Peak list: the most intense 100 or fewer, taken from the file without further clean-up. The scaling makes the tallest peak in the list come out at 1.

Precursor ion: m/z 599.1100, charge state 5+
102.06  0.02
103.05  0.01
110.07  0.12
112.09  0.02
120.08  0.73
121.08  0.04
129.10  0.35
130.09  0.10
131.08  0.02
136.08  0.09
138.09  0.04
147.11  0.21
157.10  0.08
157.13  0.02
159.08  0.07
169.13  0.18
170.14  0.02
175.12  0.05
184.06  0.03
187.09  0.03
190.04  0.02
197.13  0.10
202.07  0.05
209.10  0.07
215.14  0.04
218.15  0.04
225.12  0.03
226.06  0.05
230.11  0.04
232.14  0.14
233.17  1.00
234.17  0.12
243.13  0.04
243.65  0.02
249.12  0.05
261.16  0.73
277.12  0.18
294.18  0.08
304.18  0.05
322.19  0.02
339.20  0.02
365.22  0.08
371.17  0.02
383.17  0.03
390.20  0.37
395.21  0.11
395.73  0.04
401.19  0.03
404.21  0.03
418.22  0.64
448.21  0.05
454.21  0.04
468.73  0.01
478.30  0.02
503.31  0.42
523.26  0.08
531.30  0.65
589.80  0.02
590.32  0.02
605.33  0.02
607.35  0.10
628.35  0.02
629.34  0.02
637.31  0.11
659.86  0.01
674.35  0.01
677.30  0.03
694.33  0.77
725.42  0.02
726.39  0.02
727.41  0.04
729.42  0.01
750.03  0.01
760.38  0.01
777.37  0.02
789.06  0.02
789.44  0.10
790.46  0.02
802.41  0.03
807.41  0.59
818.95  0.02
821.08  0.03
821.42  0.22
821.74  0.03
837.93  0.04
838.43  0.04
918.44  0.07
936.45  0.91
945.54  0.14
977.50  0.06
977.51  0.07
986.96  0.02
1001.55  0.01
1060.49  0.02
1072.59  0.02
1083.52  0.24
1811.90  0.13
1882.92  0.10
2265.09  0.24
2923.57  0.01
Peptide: RFNIPVSGTHAHALVQAYRDEYTAFK
Certainty: confident, 99%
PTMs: none; Theoretical neutral mass: 2990.5151 Da; Bond coverage: 13 of 25; Precursor neutral mass: 2990.514 Da; Order not shown by the fragments: R1-F2, S7-H10, L14-E21, Y22-T23
Labelled peaks: 102.06 is immonium E, 110.07 is immonium H, 112.09 is immonium R-NH3, 120.08 is immonium F, 121.08 is immonium F M+1, 129.10 is y1-H2O, 130.09 is y1-NH3, 136.08 is immonium Y, 147.11 is y1, 225.12 is y4-NH3(2+), 294.18 is y2, 304.18 is b2, 322.19 is int HAL, 365.22 is y3, 371.17 is y6-NH3(2+), 383.17 is int SGTH, 401.19 is b3-NH3, 418.22 is b3, 503.31 is a4, 531.30 is b4, 628.35 is b5, 629.34 is y5, 727.41 is b6, 802.41 is y13(2+), 821.08 is y22(3+), 837.93 is y14(2+), 838.43 is y14(2+) M+1, 1811.90 is y15, 1882.92 is y16, 2265.09 is y20

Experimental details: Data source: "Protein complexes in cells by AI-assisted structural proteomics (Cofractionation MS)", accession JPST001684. Sample organism: Bacillus subtilis subsp. subtilis str. 168. Experimental condition: strain: 168. Digestion enzyme: trypsin. Acquisition instrument: Q Exactive.